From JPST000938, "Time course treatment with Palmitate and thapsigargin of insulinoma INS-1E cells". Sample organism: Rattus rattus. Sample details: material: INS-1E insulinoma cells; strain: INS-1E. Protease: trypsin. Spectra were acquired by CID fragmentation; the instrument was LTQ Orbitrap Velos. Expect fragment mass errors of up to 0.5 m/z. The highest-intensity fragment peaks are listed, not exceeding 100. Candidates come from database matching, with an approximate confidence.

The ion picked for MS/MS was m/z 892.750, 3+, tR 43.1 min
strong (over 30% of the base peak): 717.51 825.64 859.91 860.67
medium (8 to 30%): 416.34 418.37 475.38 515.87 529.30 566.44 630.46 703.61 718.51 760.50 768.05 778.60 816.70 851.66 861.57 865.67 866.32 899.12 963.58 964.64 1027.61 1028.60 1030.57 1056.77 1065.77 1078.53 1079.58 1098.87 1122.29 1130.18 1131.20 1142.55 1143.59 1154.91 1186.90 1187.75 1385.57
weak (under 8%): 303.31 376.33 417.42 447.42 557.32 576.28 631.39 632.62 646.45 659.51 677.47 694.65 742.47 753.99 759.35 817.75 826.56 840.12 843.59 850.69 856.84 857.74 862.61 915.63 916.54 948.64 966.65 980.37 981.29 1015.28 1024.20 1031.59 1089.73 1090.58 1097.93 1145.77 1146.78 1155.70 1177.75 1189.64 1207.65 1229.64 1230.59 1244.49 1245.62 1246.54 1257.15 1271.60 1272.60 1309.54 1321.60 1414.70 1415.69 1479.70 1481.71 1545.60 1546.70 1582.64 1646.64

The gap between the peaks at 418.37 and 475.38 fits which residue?
The gap comes to 57.01. The residue that fits is glycine (G), residue mass 57.02.

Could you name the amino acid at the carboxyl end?
R, arginine.

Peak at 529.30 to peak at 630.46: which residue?
Measured gap 101.16 versus residue mass 101.05: a match to threonine (T).

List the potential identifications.
(itraq8)-LGTTTHDTC(cam)NEDM(ox)YSTLLQR
Confidence: secure
Also possible: none in contention

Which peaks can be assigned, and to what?
- 303.31: y2
- 416.34: y3
- 417.42: y3 13C
- 418.37: b1
- 447.42: a2
- 475.38: b2
- 515.87: b7^2+
- 529.30: y4
- 566.44: b8^2+
- 630.46: y5
- 631.39: y5 13C
- 646.45: b9^2+
- 659.51: b4-18
- 677.47: b4
- 703.61: b10^2+
- 717.51: y6
- 718.51: y6 13C
- 760.50: b5-18
- 768.05: b11^2+
- 778.60: b5
- 825.64: b12^2+
- 899.12: b13^2+
- 915.63: b6
- 916.54: b6 13C
- 1024.20: b15^2+
- 1027.61: y8
- 1028.60: y8 13C
- 1030.57: b7
- 1031.59: b7 13C
- 1065.77: b16-18^2+
- 1122.29: b17-18^2+
- 1130.18: y19^2+
- 1131.20: b17^2+
- 1142.55: y9
- 1143.59: y9 13C
- 1271.60: y10
- 1272.60: y10 13C
- 1385.57: y11

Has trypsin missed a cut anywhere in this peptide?
Missed cleavages: none.

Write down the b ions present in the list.
b1, b2, b4, b5, b6, b7, b8, b9, b10, b11, b12, b13, b15 and b17.

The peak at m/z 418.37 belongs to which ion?
That peak, m/z 418.37, is b1: the first residue (L), charge 1+.

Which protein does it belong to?
Family with sequence similarity 193, member A (Fam193a, D3ZIG8, Rattus norvegicus), residues 384 to 403.